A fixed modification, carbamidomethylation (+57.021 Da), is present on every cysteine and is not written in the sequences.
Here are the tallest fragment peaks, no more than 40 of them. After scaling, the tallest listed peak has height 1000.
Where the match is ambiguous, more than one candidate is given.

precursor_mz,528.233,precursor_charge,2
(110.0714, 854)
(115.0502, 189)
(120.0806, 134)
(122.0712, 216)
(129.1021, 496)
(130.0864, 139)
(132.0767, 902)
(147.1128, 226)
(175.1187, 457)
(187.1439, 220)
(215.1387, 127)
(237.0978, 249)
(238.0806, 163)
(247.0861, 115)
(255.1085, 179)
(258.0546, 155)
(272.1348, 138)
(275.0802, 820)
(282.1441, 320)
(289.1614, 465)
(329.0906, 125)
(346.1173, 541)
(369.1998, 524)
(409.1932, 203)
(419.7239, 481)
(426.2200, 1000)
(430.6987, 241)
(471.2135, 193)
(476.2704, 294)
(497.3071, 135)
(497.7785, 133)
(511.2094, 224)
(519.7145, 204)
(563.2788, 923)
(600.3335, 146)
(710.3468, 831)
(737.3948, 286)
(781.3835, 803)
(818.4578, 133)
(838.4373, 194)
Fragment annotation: 175.1187: y1 +R, 289.1614: y2 +N, 426.2200: y3 +H, 563.2788: y4 +H, 282.1441: y4++, 710.3468: y5 +F, 781.3835: y6 +A, 471.2135: y7++ +C, 275.0802: b2 +NC, 346.1173: b3 +A, 272.1348: y2-NH3, 409.1932: y3-NH3, 258.0546: b2-NH3, 329.0906: b3-NH3, 247.0861: a2, 519.7145: p-NH3++, 110.0714: imm. H, 120.0806: imm. F
Best hit: NCAFHHNR
Chance of being right: 99%
Other contenders: none found
Modifications: only the fixed ones; Elemental formula: C43H62N18O12S; Theoretical neutral mass: 1054.4515 Da; Precursor neutral mass: 1054.451 Da; Residues the ladder does not order: none

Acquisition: Sample from Homo sapiens. Conditions of this sample: run type: fraction series; strain: MHCC97H; material: cells; health: hepatocellular carcinoma; method: Q Exactive, data-dependent LC-MS/MS. Precursor fragmentation: HCD.